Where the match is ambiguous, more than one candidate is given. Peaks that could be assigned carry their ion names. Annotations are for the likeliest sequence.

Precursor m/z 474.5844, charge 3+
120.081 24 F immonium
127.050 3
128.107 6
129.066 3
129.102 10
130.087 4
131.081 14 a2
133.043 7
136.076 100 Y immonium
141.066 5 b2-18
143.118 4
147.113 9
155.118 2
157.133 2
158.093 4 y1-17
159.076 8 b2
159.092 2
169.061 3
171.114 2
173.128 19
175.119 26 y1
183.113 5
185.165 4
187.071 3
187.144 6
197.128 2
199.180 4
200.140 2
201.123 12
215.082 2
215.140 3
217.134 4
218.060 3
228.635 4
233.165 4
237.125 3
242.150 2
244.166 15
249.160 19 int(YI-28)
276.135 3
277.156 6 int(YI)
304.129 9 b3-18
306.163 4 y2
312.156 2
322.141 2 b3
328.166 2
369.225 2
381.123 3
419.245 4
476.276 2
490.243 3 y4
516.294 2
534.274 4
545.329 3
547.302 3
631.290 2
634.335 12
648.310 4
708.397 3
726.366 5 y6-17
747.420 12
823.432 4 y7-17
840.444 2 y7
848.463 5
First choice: GTYIFPPRPSMR (95%)
Modified residues: none
Elemental formula: C65H100N18O16S
Theoretical neutral mass: 1420.7285 Da
Precursor error: +2.0 ppm
Matched intensity: 51%
Bond coverage: 6 of 11
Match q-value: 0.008
Stretches of unproven order: G1-T2, I4-F5, P6-R8, P9-S10

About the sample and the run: The digest was prepared with trypsin. Setup: Q Exactive HF, HCD.